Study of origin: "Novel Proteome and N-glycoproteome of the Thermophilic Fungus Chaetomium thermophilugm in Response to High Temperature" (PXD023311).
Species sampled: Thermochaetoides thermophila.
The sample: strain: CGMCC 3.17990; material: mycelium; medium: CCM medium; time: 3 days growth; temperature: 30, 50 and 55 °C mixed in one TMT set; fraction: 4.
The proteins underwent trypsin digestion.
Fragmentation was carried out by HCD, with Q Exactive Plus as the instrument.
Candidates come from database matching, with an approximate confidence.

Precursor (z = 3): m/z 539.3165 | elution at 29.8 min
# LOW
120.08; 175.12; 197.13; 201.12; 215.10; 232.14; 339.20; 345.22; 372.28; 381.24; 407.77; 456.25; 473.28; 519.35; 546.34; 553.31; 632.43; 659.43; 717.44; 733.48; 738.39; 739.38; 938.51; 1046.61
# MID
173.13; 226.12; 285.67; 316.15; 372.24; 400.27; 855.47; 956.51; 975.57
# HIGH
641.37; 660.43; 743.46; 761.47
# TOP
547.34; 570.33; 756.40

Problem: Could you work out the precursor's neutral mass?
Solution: 1614.928 Da = 3 × (m/z − 1.00728).

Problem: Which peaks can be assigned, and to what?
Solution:
  175.12 y1 +R
  232.14 y2 +G
  345.22 y3 +L
  473.28 y4 +Q
  570.33 y5 +P
  285.67 y5++
  641.37 y6 +A
  756.40 y7 +D
  855.47 y8 +V
  956.51 y9 +T
  400.27 b2 +(+229.16)-GL
  547.34 b3 +F
  660.43 b4 +I
  761.47 b5 +T
  975.57 b7 +VD
  1046.61 b8 +A
  456.25 y4-NH3
  553.31 y5-NH3
  738.39 y7-H2O
  938.51 y9-H2O
  743.46 b5-H2O
  372.28 a2
  519.35 a3
  632.43 a4
  733.48 a5
  173.13 internal TV-CO
  201.12 internal TV
  215.10 internal VD
  226.12 internal PQ
  316.15 internal TVD
  339.20 internal PQL
  120.08 imm. F

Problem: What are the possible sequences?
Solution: (+229.16)-GLFITVDAPQLGR
Chance of being right: 99%

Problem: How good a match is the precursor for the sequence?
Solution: Calculated m/z 539.3172 implies an error of -1.2 ppm.

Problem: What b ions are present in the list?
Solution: b2, b3, b4, b5, b7 and b8.

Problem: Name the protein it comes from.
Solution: L-lactate dehydrogenase (cytochrome) (CTHT_0032370, G0S561, Chaetomium thermophilum), residues 259 to 271.